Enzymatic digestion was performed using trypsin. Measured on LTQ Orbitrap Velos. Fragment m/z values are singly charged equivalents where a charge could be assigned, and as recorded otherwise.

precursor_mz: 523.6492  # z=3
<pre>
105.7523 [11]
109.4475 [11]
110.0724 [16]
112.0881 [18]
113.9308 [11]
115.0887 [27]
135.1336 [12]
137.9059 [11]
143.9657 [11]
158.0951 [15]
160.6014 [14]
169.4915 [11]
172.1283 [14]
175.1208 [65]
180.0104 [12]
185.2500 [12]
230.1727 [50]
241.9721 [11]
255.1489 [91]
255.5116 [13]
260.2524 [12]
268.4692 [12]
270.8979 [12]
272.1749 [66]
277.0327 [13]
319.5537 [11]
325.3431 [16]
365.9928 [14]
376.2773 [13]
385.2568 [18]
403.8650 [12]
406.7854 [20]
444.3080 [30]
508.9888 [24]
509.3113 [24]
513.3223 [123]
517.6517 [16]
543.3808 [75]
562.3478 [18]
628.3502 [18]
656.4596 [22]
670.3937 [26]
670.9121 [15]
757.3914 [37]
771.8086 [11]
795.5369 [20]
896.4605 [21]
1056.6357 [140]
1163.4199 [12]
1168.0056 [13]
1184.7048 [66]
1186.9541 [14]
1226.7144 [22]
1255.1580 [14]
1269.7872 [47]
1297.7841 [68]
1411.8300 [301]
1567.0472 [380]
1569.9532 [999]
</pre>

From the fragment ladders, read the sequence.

Precursor at m/z 523.6492 and 3+, hence neutral mass 1567.926 Da.

The y ions, taken from the C-terminus, build up from water plus a proton (19.018):
y1 175.1208: +156.1030 = R
y2 272.1749: +97.0541 = P
y3 385.2568: +113.0819 = L/I
y4 513.3223: +128.0655 = Q
y5 628.3502: +115.0279 = D
y6 757.3914: +129.0412 = E
MH+ exceeds the last y ion by 811.54, corresponding to a gap (residues unknown)

b ions in order from the N-terminus, measured from a proton (1.007):
b2 444.3080: +443.3007 = possibly L/I + T, after taking off the terminal +229.16 (order not shown)
b3 543.3808: +99.0728 = V
b4 656.4596: +113.0788 = L/I
b? 1056.6357: +400.1761 = a gap (residues unknown)
b? 1184.7048: +128.0691 = Q
b? 1297.7841: +113.0793 = L/I
From the final b ion to the whole peptide (MH+ minus water): 253.14 = possibly P + R (order not shown)

Across the two ladders, b 656.4596 to the complement of y 757.3914: 156.09 = R

The steps fix [443.3007]VLREDQLPR, where a mass stands for residues that they leave open. Read L as L or I.

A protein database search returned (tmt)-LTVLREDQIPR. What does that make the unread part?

443.3007: (tmt)-LT, 443.295 by calculation
Whole peptide: calculated 1567.925 Da, measured 1567.926.

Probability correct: 0.99
What each peak is:
- immonium R-NH3, 112.0881
- y1-NH3, 158.0951
- y1, 175.1208
- cleaved tag, 230.1727
- y2-NH3, 255.1489
- y2, 272.1749
- y3, 385.2568
- b5(2+), 406.7854
- b2, 444.3080
- y4, 513.3223
- prec-H2O(3+), 517.6517
- b3, 543.3808
- y5, 628.3502
- b4, 656.4596
- y6, 757.3914
- b5-NH3, 795.5369
- y7-NH3, 896.4605
- b7, 1056.6357
- b8, 1184.7048
- y10, 1226.7144
- a9, 1269.7872
- b9, 1297.7841